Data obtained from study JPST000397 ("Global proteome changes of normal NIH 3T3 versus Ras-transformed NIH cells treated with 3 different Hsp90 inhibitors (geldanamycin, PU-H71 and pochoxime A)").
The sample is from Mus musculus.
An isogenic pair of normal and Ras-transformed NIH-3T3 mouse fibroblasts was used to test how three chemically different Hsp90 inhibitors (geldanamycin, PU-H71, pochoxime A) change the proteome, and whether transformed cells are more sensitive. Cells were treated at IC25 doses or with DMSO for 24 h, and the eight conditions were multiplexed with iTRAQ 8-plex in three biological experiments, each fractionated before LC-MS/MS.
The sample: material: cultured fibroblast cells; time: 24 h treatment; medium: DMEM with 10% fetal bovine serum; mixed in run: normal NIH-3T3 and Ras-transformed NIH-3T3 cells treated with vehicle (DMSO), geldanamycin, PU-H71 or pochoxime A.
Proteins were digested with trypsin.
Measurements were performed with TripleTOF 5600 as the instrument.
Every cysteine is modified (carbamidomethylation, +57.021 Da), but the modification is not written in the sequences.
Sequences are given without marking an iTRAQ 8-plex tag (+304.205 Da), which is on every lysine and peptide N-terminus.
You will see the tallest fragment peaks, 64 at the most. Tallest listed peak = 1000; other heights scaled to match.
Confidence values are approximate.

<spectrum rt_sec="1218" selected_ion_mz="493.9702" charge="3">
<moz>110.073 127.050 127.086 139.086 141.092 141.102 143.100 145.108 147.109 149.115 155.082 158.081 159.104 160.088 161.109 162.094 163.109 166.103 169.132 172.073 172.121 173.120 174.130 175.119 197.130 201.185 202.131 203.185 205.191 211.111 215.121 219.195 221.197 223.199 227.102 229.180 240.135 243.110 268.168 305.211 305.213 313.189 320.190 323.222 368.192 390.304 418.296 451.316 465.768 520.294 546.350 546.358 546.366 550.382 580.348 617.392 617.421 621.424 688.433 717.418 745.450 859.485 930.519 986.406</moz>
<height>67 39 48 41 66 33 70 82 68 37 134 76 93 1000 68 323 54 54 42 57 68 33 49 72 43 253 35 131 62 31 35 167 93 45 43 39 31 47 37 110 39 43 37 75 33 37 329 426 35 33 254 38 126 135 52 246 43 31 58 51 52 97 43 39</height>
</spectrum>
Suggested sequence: LQAAGNAVK [99%]
Matched intensity: 26%
Order taken from the database: none
Annotated peaks:
m/z 243.11: AGN internal
m/z 305.21: whole tag
m/z 390.30: a1
m/z 418.30: b1
m/z 451.32: y1
m/z 546.36: b2
m/z 550.38: y2
m/z 617.39: b3
m/z 621.42: y3
m/z 688.43: b4
m/z 745.45: b5
m/z 859.49: b6
m/z 930.52: b7